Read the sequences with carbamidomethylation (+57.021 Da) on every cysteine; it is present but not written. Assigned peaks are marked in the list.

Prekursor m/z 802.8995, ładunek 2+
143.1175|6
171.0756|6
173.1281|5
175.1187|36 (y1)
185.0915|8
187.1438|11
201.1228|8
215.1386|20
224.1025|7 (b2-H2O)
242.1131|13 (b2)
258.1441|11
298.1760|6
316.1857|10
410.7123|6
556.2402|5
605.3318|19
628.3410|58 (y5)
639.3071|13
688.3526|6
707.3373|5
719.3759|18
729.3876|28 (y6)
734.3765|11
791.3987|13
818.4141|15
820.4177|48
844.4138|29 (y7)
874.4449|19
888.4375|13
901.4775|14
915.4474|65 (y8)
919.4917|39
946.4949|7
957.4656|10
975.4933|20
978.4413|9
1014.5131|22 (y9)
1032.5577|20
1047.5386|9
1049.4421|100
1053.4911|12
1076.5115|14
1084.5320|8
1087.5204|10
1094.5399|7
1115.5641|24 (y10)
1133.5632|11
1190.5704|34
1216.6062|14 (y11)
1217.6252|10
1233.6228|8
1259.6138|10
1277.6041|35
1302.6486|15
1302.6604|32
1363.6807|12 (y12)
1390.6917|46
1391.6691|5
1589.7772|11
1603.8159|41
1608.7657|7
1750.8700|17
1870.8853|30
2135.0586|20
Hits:
1) (+26)-QSFTTVADTPENLR | 85%
PTMs: an acetaldehyde adduct on the N-terminus
Calculated monoisotopic mass: 1603.7842 Da
Precursor mass error: +0.2 ppm
Explained intensity: 26%
Cleavages seen: 9 of 13
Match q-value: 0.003
From protein: Isoform 2 of Nebulette (NEBL, O76041-2)
Position in protein: 60-73
Species: Homo sapiens
Measured neutral mass: 1603.784 Da

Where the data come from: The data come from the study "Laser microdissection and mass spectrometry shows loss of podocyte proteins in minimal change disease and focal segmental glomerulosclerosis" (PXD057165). The sample material stems from Homo sapiens. Experimental condition: material: kidney glomeruli (laser-microdissected, FFPE biopsy); clinical group: primary focal segmental glomerulosclerosis. The digesting enzyme was trypsin. The instrument used was Q Exactive.